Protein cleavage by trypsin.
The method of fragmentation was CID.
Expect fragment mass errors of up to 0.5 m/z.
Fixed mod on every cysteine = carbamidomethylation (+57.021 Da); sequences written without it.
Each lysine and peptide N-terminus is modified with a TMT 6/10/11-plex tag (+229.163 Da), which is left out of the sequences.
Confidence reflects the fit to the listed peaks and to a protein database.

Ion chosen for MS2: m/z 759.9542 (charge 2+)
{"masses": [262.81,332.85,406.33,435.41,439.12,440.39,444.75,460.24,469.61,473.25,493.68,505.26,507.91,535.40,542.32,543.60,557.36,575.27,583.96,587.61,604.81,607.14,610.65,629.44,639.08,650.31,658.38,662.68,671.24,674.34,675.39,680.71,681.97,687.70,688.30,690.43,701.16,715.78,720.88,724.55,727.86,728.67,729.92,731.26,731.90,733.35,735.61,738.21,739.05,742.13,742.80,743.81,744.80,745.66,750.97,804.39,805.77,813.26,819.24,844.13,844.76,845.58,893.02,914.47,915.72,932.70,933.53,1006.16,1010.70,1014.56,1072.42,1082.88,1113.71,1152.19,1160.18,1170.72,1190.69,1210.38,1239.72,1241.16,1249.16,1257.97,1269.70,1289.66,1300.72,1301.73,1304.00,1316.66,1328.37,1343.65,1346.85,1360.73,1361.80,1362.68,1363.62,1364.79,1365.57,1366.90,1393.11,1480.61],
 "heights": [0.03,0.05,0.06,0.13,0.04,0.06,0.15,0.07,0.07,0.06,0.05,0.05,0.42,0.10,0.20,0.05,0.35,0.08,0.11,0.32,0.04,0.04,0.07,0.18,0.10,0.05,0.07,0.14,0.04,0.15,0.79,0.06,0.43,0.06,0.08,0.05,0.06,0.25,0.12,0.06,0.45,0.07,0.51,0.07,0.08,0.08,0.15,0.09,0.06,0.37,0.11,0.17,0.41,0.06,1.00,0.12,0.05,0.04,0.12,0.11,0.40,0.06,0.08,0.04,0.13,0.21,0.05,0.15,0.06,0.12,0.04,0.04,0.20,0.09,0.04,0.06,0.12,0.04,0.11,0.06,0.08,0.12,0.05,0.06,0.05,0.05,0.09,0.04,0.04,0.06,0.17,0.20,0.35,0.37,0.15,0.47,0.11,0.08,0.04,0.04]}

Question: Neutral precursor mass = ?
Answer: 1517.894 Da, the result of (m/z minus 1.00728) times 2.

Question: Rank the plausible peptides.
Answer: KQEGIVGSSR 98%

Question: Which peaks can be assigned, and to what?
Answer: 406.33 (y4); 675.39 (y7); 804.39 (y8); 932.70 (y9); 587.61 (b1); 715.78 (b2); 844.76 (b3); 1014.56 (b5); 507.91 (b5²⁺); 1113.71 (b6); 1170.72 (b7); 1257.97 (b8); 915.72 (y9-NH3); 687.70 (a2); 750.97 (p-H2O²⁺); 845.58 (b3 M+1); 933.53 (y9 M+1)

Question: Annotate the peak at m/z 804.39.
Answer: The peak at m/z 804.39 belongs to y8, i.e. the last 8 residues (EGIVGSSR), charge 1+.

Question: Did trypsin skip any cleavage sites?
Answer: 1, located after K1.

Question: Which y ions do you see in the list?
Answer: y4, y7, y8 and y9.

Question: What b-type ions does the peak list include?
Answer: b1, b2, b3, b5, b6, b7 and b8.